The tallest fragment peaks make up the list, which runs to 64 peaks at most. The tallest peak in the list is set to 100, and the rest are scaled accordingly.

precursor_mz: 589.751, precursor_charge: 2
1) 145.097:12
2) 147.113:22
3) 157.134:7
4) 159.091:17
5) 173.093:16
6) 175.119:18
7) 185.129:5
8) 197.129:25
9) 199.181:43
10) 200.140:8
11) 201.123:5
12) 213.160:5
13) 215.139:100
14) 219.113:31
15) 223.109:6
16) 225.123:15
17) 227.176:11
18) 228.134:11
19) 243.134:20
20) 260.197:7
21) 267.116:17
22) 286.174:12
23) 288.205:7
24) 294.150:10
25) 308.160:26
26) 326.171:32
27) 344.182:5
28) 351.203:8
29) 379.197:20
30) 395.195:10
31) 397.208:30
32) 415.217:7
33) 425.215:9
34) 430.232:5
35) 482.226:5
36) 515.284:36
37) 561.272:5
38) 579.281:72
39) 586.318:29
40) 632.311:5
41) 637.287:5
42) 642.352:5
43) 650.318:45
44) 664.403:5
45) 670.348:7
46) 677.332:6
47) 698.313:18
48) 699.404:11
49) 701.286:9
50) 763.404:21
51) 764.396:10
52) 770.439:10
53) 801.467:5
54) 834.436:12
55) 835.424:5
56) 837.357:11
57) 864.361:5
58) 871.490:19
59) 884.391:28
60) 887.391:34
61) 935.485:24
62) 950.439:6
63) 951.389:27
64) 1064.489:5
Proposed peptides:
#1 YMWGTDSYR, 0.90
Modified residues: none | Explained intensity: 10% | Cleavages seen: 4 of 8 | Protein: Ubiquitin conjugation factor E4 A (Ube4a, Q6P7A2) | Protein's organism: Rattus norvegicus
What each peak is:
159.091  imm W
175.119  y1
267.116  a2
425.215  y3
698.313  y6
884.391  y7
Likely interfering peptide: EITALAPSTM(ox)K (2+, m/z 589.31): y1 147.113, b2 243.134, y2 294.150, b3 344.182, y3 395.195, b4 415.217, y4 482.226, y5 579.281, y6 650.318, y7 763.404, y8 834.436, y9 935.485

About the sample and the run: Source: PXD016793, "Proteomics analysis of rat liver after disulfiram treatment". The sample derives from Rattus norvegicus. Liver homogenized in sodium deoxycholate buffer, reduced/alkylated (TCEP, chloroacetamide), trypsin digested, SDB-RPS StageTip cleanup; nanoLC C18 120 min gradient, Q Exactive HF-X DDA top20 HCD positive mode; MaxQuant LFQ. Sample details: strain: Sprague-Dawley; material: liver; treatment: disulfiram; dose: 100 mg/kg body weight; medium: standard diet; time: 12 weeks. Peptides were generated by digestion with trypsin. Fragmentation mode: HCD.